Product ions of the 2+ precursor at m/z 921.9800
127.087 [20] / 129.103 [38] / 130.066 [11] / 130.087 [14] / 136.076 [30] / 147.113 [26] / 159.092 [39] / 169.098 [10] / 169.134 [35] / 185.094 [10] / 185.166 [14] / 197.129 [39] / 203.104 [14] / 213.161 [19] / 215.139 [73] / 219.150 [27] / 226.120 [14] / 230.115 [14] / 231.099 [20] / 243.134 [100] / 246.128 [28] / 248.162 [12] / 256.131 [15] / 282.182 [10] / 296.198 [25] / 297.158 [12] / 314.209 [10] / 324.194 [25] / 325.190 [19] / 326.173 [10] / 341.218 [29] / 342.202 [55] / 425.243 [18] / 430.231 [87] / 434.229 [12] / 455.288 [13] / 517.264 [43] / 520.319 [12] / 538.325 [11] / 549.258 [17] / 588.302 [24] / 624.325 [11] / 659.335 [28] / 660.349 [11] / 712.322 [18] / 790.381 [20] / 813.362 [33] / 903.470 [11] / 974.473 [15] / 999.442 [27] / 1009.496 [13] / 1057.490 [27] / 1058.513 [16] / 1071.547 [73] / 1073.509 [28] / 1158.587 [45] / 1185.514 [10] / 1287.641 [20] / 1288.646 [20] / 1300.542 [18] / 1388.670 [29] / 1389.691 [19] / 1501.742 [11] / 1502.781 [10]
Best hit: EIVLTQ[Deamidated]SPALMAASPGEK (confidence 99%)
Calculated monoisotopic mass: 1841.9445 Da
Precursor error: +0.5 ppm
Bonds covered: 13 of 17
Measured neutral mass: 1841.945 Da
Residues whose order the peaks leave open: E1-I2, P8-A9, P15-E17
Labelled peaks: {"y_1-H2O": 129.103, "y_1-NH3": 130.087, "y_1": 147.113, "int PA": 169.098, "int SP": 185.094, "int IV-CO": 185.166, "int TQ[Deamidated]-CO": 203.104, "int IV": 213.161, "a_2": 215.139, "int AAS": 230.115, "int TQ[Deamidated]": 231.099, "b_2": 243.134, "int SPA": 256.131, "int PAL": 282.182, "a_3": 314.209, "b_3-H2O": 324.194, "b_3": 342.202, "y_4": 430.231, "b_4": 455.288, "y_5": 517.264, "b_5-H2O": 538.325, "y_6": 588.302, "y_7": 659.335, "y_8": 790.381, "y_9": 903.470, "y_11": 1071.547, "y_12": 1158.587, "y_13": 1287.641, "y_13 M+1": 1288.646, "y_14": 1388.670, "y_15": 1501.742}

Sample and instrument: The proteins underwent trypsin digestion. These are HCD spectra acquired on Q Exactive HF.